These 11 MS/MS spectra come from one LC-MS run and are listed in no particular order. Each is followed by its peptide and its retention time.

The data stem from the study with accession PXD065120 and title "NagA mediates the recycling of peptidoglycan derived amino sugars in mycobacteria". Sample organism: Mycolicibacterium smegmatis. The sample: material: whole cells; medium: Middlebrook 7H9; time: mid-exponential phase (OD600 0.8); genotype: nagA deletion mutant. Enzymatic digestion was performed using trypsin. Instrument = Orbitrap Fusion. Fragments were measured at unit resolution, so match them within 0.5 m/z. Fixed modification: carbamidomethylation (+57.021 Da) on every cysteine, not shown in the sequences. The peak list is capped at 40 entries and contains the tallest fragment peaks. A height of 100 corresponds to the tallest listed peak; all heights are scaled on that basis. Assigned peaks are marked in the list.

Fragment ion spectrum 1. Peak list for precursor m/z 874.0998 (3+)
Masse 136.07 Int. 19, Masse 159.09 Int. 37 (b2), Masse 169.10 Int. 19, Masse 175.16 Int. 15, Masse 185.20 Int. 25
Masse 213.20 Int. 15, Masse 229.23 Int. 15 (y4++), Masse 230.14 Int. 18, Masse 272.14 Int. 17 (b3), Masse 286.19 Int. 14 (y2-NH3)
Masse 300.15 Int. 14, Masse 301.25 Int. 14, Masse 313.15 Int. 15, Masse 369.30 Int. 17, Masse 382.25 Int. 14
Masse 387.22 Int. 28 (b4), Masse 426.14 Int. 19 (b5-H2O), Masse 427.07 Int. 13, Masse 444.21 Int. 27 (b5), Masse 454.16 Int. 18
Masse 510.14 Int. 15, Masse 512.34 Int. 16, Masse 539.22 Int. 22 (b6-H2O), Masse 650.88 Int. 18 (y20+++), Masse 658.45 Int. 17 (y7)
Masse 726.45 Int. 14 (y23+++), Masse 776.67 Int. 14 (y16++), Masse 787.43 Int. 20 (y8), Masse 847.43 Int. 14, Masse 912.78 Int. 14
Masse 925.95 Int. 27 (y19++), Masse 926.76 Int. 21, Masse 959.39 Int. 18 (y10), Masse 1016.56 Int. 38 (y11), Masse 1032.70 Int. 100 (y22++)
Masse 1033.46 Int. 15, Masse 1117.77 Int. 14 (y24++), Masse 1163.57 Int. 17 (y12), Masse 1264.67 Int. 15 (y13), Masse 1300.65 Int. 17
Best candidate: TGLDGIGGVSVLASETFGGDEGSGPGRK
ID confidence: 99%
Elution time: 86.9 minutes

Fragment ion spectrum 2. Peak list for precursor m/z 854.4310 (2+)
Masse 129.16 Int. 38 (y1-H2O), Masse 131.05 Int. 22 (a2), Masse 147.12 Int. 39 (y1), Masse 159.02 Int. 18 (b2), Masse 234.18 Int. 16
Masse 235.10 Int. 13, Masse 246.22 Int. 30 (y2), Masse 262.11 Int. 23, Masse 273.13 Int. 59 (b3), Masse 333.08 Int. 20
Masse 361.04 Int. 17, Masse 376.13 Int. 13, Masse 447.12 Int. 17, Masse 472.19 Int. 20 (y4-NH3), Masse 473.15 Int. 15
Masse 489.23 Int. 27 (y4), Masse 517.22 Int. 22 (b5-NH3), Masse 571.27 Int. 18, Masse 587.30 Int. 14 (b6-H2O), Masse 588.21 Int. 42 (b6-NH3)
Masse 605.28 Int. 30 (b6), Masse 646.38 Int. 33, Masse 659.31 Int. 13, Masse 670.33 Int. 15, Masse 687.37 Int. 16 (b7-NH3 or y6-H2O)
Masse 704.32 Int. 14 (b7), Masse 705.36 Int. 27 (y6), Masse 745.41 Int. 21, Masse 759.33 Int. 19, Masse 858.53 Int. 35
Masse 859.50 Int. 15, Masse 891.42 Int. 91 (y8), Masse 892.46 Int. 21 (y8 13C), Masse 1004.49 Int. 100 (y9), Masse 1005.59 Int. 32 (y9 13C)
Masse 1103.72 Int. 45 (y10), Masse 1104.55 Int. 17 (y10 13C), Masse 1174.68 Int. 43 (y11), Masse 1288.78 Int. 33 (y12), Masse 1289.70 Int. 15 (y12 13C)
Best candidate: SANFNAVIGESEKDVK
ID confidence: 99%
Elution time: 44.5 minutes

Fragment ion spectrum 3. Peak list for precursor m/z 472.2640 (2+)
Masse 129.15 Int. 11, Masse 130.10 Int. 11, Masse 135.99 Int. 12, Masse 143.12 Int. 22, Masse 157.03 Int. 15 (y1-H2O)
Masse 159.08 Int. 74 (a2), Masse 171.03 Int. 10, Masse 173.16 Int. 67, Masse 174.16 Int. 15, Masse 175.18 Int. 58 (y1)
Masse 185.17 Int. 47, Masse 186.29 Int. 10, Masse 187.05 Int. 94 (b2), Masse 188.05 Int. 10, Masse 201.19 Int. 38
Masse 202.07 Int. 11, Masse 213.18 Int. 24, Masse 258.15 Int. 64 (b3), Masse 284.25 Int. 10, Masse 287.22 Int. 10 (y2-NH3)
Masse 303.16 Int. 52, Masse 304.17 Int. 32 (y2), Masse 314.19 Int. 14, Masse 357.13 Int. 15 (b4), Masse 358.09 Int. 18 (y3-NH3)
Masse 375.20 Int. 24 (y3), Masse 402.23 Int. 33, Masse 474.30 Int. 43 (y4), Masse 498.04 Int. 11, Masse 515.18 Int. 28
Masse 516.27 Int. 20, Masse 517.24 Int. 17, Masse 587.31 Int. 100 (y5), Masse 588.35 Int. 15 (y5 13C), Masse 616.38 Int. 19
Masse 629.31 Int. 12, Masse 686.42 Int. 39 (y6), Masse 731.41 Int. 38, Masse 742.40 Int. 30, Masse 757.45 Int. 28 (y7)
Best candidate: DAAVLVAER
ID confidence: 99%
Elution time: 36.6 minutes

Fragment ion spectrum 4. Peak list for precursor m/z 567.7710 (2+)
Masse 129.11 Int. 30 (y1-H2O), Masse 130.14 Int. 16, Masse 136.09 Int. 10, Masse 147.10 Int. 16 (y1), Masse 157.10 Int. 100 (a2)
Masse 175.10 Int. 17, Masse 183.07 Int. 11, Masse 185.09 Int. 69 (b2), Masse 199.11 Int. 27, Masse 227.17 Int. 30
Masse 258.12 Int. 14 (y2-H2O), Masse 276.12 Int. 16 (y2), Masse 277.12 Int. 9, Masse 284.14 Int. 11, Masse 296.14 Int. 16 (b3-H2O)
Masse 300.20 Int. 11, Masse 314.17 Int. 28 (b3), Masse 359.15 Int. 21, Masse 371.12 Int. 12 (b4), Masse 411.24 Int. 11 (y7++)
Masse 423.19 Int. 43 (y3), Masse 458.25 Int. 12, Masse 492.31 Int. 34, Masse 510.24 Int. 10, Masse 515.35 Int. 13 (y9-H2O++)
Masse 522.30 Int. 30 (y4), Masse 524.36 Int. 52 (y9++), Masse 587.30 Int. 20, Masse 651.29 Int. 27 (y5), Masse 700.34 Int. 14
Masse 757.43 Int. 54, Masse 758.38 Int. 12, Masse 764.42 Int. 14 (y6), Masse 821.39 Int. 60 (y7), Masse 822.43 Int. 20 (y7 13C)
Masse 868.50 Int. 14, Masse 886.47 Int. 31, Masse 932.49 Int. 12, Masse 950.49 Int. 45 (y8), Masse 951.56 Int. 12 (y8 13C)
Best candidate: SPEGLEVM[Oxidation]EK
ID confidence: 99%
Elution time: 27.6 minutes

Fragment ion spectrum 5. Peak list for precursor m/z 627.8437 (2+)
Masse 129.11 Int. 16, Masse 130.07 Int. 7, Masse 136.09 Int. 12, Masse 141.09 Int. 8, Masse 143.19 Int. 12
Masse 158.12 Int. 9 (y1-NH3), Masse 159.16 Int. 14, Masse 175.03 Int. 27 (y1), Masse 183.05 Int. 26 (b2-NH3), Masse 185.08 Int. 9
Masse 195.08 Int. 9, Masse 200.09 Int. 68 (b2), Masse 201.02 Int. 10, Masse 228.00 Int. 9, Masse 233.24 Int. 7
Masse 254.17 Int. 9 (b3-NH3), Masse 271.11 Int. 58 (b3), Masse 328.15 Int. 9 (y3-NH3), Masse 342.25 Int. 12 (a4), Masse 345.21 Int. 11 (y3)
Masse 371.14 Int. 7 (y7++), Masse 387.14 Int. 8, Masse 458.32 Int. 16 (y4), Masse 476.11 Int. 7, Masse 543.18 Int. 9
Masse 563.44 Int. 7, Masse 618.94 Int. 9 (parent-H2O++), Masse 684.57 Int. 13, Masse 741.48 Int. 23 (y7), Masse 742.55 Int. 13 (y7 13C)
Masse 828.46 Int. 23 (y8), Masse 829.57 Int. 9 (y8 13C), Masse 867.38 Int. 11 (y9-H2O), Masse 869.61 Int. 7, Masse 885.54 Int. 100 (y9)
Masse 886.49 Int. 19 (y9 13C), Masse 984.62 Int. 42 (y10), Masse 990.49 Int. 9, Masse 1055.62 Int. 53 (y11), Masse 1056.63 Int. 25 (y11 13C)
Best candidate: AQAVGSGPELGLR
ID confidence: 99%
Elution time: 41.2 minutes

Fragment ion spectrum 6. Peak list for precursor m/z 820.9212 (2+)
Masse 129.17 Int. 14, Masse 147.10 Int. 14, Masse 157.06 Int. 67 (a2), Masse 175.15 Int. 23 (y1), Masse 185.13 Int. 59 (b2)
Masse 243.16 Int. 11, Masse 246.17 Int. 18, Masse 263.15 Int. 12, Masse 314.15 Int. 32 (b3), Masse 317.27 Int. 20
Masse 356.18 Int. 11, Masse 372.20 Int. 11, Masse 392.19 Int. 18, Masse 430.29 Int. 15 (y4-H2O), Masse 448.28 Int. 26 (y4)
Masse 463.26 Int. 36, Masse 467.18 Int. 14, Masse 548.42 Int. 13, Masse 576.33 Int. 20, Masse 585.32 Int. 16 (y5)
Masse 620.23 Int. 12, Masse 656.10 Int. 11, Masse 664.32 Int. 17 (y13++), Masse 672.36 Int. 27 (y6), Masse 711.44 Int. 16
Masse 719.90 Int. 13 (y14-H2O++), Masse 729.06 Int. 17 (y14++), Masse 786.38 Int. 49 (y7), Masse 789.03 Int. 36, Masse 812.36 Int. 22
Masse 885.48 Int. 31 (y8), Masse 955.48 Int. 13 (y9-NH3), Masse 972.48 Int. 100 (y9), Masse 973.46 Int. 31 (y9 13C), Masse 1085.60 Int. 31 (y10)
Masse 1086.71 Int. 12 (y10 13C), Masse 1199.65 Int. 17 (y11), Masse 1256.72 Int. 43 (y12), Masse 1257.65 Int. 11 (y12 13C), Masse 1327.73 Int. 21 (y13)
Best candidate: AIEAGNLSVNSHSSVR
ID confidence: 99%
Elution time: 29.9 minutes

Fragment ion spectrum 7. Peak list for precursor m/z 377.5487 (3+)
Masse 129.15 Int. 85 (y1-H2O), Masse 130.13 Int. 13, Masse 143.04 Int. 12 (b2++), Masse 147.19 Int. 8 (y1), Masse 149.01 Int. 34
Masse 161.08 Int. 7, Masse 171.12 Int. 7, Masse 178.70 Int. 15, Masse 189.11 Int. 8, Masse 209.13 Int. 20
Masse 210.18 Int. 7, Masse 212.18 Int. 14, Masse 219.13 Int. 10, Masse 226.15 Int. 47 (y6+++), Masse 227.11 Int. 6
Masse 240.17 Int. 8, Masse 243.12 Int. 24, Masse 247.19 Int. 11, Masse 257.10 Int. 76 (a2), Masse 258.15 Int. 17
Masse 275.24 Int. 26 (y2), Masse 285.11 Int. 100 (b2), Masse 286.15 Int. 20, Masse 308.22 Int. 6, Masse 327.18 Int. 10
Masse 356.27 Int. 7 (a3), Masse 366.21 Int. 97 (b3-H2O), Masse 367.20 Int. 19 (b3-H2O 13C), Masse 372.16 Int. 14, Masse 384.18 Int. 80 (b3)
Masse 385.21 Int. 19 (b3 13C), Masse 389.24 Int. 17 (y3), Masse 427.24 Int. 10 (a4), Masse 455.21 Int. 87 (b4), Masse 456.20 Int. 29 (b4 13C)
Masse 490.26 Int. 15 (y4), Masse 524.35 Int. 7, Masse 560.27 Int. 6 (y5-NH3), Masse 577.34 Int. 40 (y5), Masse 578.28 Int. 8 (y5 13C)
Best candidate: HFVAVSTNKK
ID confidence: 99%
Elution time: 20.0 minutes

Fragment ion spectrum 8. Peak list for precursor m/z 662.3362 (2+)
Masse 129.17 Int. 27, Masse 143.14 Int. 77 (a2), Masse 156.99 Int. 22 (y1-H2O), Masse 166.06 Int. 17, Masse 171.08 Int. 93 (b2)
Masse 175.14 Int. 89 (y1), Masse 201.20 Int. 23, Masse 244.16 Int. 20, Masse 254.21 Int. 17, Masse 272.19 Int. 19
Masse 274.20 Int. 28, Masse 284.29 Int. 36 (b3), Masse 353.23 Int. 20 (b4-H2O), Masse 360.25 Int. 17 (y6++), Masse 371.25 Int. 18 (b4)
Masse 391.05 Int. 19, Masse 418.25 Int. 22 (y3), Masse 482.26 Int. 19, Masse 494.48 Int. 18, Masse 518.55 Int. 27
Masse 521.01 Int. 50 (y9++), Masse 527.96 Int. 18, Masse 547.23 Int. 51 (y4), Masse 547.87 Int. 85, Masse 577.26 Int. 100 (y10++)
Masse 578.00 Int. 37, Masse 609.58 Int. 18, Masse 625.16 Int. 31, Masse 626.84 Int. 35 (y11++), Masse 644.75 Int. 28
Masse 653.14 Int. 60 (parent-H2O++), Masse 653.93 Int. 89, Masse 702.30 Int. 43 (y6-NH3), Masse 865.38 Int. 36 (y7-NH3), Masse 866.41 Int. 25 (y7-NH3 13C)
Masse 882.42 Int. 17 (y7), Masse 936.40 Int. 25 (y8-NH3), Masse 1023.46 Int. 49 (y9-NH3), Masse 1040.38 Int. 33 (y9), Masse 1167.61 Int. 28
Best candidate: AVLSAYGDESRR
ID confidence: 99%
Elution time: 26.2 minutes

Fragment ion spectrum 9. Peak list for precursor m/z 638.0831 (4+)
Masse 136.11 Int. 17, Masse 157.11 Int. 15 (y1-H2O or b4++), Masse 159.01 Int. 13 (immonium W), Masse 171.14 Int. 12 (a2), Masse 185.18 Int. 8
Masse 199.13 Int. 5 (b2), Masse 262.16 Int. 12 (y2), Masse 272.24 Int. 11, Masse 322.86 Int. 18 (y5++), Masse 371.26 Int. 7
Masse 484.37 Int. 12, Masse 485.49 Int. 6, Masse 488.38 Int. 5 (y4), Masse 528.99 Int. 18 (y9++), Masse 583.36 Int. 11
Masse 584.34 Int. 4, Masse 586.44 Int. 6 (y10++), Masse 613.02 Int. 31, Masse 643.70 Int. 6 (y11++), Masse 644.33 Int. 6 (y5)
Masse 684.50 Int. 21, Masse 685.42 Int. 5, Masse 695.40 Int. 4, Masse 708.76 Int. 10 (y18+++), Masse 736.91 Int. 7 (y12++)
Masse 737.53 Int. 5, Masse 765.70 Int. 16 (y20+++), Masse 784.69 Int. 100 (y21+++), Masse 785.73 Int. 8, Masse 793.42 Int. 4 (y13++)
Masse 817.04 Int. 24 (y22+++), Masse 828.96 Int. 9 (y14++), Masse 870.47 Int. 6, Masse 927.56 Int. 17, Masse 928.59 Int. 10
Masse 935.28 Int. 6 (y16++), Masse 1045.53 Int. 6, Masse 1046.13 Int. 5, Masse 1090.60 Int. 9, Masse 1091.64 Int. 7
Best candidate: TPGGLVRPDALWDDLLADRPESR
ID confidence: 99%
Elution time: 93.4 minutes

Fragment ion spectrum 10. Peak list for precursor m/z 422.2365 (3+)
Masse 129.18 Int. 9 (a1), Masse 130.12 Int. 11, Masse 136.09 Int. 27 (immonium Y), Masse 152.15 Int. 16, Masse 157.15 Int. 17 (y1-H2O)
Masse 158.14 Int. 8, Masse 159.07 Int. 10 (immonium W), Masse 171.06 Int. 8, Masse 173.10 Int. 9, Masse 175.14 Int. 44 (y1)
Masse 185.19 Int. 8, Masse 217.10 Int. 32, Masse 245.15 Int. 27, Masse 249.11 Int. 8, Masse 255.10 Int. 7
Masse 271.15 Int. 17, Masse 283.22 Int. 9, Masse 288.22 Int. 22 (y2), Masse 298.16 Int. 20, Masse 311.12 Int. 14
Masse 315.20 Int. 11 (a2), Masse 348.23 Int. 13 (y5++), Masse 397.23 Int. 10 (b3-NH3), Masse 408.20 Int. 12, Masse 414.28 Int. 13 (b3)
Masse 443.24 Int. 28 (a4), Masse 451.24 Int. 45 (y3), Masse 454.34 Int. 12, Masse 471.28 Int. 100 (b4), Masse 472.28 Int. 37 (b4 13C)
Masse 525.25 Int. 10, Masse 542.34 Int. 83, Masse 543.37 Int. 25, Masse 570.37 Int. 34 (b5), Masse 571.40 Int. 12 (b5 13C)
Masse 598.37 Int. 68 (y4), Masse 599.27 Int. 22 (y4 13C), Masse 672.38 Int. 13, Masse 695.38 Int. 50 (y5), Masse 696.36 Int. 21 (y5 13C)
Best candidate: RWAGVPFYLR
ID confidence: 99%
Elution time: 63.6 minutes

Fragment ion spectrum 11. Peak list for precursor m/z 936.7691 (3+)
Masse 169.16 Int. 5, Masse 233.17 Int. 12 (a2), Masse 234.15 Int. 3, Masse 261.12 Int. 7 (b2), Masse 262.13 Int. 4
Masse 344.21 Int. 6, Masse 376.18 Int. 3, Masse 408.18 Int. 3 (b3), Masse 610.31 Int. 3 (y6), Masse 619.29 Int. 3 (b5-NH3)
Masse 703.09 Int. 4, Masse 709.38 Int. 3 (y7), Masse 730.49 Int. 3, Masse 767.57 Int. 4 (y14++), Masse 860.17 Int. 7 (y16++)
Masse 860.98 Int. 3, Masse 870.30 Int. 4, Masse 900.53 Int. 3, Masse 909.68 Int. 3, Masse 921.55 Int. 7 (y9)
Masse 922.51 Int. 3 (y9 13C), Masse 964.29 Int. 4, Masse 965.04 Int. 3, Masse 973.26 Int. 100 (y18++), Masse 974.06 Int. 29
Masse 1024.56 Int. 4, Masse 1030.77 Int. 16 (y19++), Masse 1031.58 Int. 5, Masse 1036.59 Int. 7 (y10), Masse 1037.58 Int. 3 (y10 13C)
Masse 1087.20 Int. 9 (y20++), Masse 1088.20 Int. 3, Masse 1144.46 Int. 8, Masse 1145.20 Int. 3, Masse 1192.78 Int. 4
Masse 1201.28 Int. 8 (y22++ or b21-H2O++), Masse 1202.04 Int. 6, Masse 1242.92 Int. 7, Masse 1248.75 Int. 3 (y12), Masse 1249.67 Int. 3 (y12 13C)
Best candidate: M[Oxidation]LM[Oxidation]NNLDPENAERPDDLVVYGGTGR
ID confidence: 99%
Elution time: 65.2 minutes